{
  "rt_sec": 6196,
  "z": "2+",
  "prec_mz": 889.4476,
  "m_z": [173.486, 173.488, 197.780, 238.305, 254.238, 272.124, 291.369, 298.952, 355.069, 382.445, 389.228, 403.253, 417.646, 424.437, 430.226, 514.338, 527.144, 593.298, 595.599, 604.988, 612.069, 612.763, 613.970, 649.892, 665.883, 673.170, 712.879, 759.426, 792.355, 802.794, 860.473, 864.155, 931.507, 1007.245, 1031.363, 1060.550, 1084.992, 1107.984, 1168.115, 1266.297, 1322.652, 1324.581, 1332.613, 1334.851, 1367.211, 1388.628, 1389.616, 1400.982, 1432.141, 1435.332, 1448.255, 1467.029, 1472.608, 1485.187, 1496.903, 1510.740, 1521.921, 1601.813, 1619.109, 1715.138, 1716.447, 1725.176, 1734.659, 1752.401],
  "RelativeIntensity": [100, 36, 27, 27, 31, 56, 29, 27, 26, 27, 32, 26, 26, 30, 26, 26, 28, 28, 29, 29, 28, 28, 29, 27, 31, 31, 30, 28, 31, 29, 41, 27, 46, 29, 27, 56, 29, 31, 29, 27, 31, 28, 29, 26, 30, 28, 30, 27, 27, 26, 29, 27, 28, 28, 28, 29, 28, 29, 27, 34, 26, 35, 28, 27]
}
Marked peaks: 759.426 = y7; 860.473 = y8 +T; 931.507 = y9 +A; 1060.550 = y10 +E; 1322.652 = y12 +DF; 272.124 = b3 +AAE
Hits:
1. AAELADFEATGVEDVIK: 90%
Theoretical neutral mass: 1776.8782 Da | Error: +1.4 ppm | Share of listed intensity explained: 13% | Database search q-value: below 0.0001 | Order taken from the database: A1-E3, L4-A5, D6-F7, G11-K17

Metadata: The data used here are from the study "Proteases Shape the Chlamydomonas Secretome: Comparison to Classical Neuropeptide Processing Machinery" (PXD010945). The sample was taken from Chlamydomonas reinhardtii. Conditions of this sample: material: soluble secretome of mating gametes; extract: SDS-PAGE gel slice, tryptic digest. Digestion protease: trypsin. Spectrometer: Orbitrap Fusion.